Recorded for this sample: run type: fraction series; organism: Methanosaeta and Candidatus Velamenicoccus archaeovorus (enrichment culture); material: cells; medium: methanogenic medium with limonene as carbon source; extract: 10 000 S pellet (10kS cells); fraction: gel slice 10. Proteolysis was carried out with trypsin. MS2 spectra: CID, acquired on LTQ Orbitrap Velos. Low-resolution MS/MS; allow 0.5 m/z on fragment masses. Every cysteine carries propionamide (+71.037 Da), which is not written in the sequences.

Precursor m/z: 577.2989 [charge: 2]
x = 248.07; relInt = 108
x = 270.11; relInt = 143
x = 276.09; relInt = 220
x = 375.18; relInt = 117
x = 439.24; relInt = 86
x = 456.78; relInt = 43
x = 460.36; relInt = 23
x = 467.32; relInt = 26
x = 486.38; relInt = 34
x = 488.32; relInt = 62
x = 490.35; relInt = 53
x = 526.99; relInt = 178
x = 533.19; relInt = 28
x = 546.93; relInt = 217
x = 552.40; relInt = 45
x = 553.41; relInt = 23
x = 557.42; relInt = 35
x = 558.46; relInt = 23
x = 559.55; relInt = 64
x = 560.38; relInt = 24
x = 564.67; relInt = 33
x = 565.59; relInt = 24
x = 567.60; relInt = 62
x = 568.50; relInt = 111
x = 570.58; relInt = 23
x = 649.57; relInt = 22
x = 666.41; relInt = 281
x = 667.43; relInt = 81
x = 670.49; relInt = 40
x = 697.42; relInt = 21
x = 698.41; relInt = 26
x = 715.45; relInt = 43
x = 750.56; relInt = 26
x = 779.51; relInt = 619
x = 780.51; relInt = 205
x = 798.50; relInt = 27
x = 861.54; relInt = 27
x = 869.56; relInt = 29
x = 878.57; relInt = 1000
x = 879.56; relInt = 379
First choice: TCVINIYEK, very strong, 99%
PTMs: only the fixed ones | Calculated monoisotopic mass: 1152.5849 Da | Precursor error: -1.4 ppm | Explained intensity: 78%
Matched peaks:
248.07: a2
276.09: b2 or y2
375.18: b3
439.24: y3
460.36: a4
488.32: b4
526.99: y8^2+
552.40: y4
568.50: p-18^2+
666.41: y5
667.43: y5 isotope
697.42: b6-18
698.41: b6-17
715.45: b6
779.51: y6
780.51: y6 isotope
878.57: y7
879.56: y7 isotope